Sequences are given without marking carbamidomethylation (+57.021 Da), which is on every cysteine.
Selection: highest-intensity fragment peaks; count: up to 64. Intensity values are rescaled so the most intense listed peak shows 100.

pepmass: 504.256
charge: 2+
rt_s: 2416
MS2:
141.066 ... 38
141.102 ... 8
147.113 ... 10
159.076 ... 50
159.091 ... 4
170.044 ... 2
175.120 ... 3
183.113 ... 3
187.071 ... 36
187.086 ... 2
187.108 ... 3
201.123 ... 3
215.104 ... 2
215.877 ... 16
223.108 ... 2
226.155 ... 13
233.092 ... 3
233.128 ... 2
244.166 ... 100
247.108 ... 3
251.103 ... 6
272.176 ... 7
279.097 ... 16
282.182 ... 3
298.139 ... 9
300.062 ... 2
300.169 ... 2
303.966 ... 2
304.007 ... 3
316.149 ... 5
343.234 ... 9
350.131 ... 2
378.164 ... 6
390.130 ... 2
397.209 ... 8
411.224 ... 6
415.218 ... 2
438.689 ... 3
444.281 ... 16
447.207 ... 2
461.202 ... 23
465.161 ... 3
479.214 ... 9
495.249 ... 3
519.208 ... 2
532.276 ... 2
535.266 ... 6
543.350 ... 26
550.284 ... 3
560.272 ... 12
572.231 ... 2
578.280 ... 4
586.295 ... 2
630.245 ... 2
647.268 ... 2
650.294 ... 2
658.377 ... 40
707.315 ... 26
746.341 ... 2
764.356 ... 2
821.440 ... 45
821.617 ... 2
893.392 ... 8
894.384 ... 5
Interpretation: GEYDVTVPK - very high
Mods: none
Elemental formula: C45H70N10O16
Monoisotopic mass: 1006.4971 Da
Bonds covered: 7 of 8
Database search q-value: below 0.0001
Protein match: AHNAK nucleoprotein (AHNAK, A0A3Q1NE82)
Taxon: Bos taurus
Measured neutral mass: 1006.497 Da
Residues the ladder does not order: G1-E2
Matched peaks:
mz,ion
147.113,y_1
244.166,y_2
343.234,y_3
444.281,y_4
543.350,y_5
272.176,y_5++
658.377,y_6
821.440,y_7
411.224,y_7++
187.071,b_2
350.131,b_3
465.161,b_4
226.155,y_2-H2O
647.268,b_6-H2O
746.341,b_7-H2O
159.076,a_2
495.249,parent-H2O++
183.113,internal VT-H2O
187.108,internal DV-CO
201.123,internal VT
215.104,internal DV
251.103,internal YD-CO
279.097,internal YD
298.139,internal DVT-H2O
316.149,internal DVT
378.164,internal YDV
415.218,internal DVTV
479.214,internal YDVT

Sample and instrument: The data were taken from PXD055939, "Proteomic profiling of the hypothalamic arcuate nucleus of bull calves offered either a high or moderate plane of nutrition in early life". Organism: Bos taurus. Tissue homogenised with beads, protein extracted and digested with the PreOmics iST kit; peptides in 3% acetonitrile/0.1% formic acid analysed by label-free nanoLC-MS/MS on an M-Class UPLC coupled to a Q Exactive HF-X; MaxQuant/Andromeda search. Sample details: material: hypothalamic arcuate nucleus. Digestion: trypsin. The data were collected using HCD fragmentation.